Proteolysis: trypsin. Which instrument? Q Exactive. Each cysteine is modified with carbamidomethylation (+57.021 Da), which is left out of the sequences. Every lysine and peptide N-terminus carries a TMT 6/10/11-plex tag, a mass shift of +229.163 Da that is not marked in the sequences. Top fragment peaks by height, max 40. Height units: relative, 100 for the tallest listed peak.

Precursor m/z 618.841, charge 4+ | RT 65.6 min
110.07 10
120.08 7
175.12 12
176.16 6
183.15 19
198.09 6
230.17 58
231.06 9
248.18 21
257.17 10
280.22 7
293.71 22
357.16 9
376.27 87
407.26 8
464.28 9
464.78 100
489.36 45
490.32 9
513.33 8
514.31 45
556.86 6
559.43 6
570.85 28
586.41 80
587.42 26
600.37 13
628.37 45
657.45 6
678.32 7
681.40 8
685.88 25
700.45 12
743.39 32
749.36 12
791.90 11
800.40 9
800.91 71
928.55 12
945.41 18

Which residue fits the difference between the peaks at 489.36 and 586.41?
The peaks are 97.05 apart, matching proline (P) with residue mass 97.05.

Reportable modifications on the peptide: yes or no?
No, there is none to report.

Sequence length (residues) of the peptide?
17 residues long.

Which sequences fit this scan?
KPEDVLDDDDAGSAPLK, probability 0.99

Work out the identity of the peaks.
y1+ (376.27); y2+ (489.36); y3+ (586.41); y3++ (293.71); y4+ (657.45); b1+ (587.42); b3++ (407.26); b4+ (928.55); b4++ (464.78); b5++ (514.31); b6++ (570.85); b7++ (628.37); b8++ (685.88); b9++ (743.39); b10++ (800.91); b10-H2O++ (791.90); a1+ (559.43); DD internal (231.06); intact tag (230.17)

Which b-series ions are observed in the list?
b1, b3, b4, b5, b6, b7, b8, b9 and b10.

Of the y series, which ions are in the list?
y1, y2, y3 and y4.

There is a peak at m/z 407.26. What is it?
The peak at m/z 407.26 is assigned to b3++, which represents the first 3 residues (KPE), charge 2+.